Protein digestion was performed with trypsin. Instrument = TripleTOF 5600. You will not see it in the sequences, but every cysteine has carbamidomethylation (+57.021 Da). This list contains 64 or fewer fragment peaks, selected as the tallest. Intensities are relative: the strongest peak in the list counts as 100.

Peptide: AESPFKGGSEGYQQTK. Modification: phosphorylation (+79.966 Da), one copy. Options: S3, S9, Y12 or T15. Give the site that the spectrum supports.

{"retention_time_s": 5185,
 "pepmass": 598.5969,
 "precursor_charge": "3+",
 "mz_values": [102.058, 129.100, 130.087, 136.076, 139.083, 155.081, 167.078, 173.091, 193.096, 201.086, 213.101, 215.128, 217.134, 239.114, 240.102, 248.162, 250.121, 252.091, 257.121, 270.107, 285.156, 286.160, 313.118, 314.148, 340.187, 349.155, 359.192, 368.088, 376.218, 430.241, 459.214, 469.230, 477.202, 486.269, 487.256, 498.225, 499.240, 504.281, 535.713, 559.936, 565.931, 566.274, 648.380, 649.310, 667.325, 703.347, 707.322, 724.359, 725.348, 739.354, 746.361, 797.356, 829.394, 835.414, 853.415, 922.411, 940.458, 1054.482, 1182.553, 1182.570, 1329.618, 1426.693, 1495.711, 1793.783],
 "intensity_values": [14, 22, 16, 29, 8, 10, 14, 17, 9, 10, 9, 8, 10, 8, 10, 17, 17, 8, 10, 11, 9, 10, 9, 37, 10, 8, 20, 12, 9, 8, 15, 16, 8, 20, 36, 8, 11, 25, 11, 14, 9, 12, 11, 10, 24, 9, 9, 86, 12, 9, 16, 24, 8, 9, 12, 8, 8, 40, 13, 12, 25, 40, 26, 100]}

The modification is on S3: AES(+79.97)PFKGGSEGYQQTK. The ions y10 at 1054.482, y12 at 1329.618 and y13 at 1426.693 fit S3 and not S9. The ions y6 at 724.359, y10 at 1054.482 and y13 at 1426.693 fit S3 and not Y12. For y6 at 724.359, y10 at 1054.482 and y13 at 1426.693, S3 gives a match and placement on T15 gives none.

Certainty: high, 99%
Fragment annotation: y1-NH3 = 130.087; immonium Y = 136.076; a2 = 173.091; b2 = 201.086; y2 = 248.162; b3-H3PO4 = 270.107; y3-NH3 = 359.192; b3 = 368.088; y3 = 376.218; y4-H2O = 486.269; y4-NH3 = 487.256; y9++ = 499.240; y4 = 504.281; b10++ = 535.713; p-H3PO4+++ = 565.931; y6-NH3 = 707.322; y6 = 724.359; y14++ = 797.356; y7 = 853.415; y8-H2O = 922.411; y10 = 1054.482; y11 = 1182.570; y12 = 1329.618; y13 = 1426.693; y14-H3PO4 = 1495.711; p = 1793.783